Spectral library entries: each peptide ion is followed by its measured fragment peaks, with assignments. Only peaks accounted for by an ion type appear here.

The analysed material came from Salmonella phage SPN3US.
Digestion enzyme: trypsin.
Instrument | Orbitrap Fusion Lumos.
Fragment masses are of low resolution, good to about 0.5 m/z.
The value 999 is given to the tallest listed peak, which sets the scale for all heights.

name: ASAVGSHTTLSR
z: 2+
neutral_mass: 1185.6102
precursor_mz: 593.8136
       mz        RA     label
-----------------------------
   858.49       999        y8
   212.23       630    b3-H2O
   584.97       322 precursor-H2O++
   577.39       281        y5
   479.27       279      y9++
   801.52       266        y7
   514.81       250     y10++
   429.75       240      y8++
   558.41       237     y11++
   470.31       206  y9-H2O++
   957.56       194        y9
   230.19       194        b3
   714.44       193        y6
   301.32       177        a4
   357.95       128      y6++
   476.32       121        y4
   175.15       118        y1
   159.07        98        b2
   859.51        98 y8 isotope
   262.19        92        y2
  1028.65        83       y10
   420.83        81  y8-H2O++
   401.34        76      y7++
   131.17        64        a2
   841.45        55    y8-NH3
   840.49        54    y8-H2O
   110.18        47 immonium H
   329.37        47        b4
   141.11        36    b2-H2O
//
Probability: 99%